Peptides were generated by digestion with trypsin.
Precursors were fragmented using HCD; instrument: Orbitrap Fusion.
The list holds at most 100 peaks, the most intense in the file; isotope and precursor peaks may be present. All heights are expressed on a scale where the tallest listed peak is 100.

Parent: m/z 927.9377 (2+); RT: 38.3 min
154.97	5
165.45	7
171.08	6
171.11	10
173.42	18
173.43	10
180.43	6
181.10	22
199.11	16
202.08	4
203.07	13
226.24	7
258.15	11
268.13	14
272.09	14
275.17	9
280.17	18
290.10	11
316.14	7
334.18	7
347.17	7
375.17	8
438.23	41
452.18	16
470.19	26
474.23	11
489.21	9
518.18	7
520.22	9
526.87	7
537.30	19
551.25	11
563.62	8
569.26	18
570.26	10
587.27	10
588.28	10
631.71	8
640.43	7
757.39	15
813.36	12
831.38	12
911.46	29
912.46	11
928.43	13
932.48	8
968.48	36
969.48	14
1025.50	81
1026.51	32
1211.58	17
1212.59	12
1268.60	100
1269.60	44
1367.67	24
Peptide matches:
#1 SDSPTVGWGGPGGYVYQK	0.99
Mods: none; Molecular formula: C84H119N21O27; Calculated mass: 1853.8584 Da; Explained intensity: 73%; Bond coverage: 12 of 17; Order not shown by the fragments: S1-D2, P4-T5, P11-G12, G13-Y14, Q17-K18
Matched peaks: [(171.11, "internal-PT-CO"), (181.10, "internal-PT-H2O"), (199.11, "internal-PT"), (203.07, "b2"), (258.15, "y2-NH3"), (272.09, "b3-H2O"), (275.17, "y2"), (290.10, "b3"), (375.17, "internal-PGGY"), (438.23, "y3"), (470.19, "b5-H2O"), (474.23, "internal-PGGYV"), (537.30, "y4"), (569.26, "b6-H2O"), (570.26, "b6-H2O isotope"), (587.27, "b6"), (757.39, "y6"), (911.46, "y8"), (912.46, "y8 isotope"), (968.48, "y9"), (969.48, "y9 isotope"), (1025.50, "y10"), (1026.51, "y10 isotope"), (1211.58, "y11"), (1212.59, "y11 isotope"), (1268.60, "y12"), (1269.60, "y12 isotope"), (1367.67, "y13")]